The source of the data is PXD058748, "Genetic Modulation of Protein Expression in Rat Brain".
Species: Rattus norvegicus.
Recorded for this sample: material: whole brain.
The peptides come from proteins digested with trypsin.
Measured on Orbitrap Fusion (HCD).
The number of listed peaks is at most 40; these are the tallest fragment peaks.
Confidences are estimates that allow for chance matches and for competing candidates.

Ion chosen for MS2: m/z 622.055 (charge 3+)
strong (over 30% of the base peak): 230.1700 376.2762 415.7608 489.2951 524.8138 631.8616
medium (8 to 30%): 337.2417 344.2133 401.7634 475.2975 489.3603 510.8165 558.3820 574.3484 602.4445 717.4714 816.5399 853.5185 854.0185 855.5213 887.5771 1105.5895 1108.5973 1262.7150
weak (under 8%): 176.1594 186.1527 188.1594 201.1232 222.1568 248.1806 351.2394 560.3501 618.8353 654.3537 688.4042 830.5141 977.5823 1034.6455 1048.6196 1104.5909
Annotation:
- b(7)^2, 631.86
- intact tag, 230.17
- y(1), 376.28
- b(3)^2, 415.76
- b(4)^2, 489.30
- b(5)^2, 524.81
- y(2), 489.36
- y(3), 602.44
- y(4), 717.47
- b(7), 1262.72
- b(6)^2, 574.35
- b(1), 344.21
- y(5), 816.54
- y(6), 887.58
- b(8)^2, 688.40
- b(2)^2, 351.24
- b(5), 1048.62
- y(7), 1034.65
- b(4), 977.58
- b(3), 830.51
Matches:
  (tmt)-NK(tmt)EFAVDIIK(tmt) 99%
Chemical formula: C78[13C]12H149N16[15N]3O22
Explained intensity: 70%
Bonds covered: 9 of 9
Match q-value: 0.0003
Protein match: inorganic diphosphatase (Ppa1, Q499R7)
Neutral mass: 1863.143 Da
Residues the ladder does not order: none